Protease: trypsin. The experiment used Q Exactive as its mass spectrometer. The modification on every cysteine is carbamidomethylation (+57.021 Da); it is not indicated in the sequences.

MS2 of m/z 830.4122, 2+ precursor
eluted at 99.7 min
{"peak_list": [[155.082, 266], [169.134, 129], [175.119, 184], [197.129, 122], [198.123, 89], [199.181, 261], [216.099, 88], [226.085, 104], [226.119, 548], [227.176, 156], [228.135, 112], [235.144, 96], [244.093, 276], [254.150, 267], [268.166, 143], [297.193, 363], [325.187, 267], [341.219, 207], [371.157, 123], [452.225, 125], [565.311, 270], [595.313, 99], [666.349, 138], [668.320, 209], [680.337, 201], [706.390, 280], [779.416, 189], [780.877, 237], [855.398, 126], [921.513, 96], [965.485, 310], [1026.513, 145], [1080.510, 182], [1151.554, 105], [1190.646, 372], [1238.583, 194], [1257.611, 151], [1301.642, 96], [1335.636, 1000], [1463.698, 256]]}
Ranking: {"VPGAPSADWVDIYNR": 0.99}
Modified residues: none | Share of listed intensity explained: 62% | Bonds covered: 12 of 14 | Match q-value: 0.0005 | Residues whose order the peaks leave open: W9-V10, Y13-N14
Peak annotations:
1335.64: y11
226.12: PGA internal
297.19: a4
965.49: y7
565.31: y4
254.15: b3
325.19: b4
155.08: PG internal
1463.70: y13
780.88: y14^2
668.32: y11^2
680.34: y5
1238.58: y10
175.12: y1
1080.51: y8
169.13: a2
452.23: y3
371.16: PSAD internal
197.13: b2
1151.55: y9